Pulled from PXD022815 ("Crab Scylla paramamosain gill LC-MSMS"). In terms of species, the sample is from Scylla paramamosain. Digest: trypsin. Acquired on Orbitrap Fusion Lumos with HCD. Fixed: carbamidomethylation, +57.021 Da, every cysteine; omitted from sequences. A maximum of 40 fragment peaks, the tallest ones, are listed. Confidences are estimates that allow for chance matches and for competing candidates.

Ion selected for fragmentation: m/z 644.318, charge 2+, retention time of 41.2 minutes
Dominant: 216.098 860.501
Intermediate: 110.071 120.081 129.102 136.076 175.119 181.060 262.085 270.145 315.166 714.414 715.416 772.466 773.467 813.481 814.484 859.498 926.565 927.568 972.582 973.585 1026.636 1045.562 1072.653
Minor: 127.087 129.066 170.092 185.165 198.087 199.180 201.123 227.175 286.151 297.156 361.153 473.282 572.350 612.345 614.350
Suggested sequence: KELFLAAEGM[Oxidation]Y
Confidence: 40%
Runners-up: nothing close
What each peak is: immonium Y = 136.08 | immonium F = 120.08 | b(7) = 773.47 | b(5)-NH3 = 614.35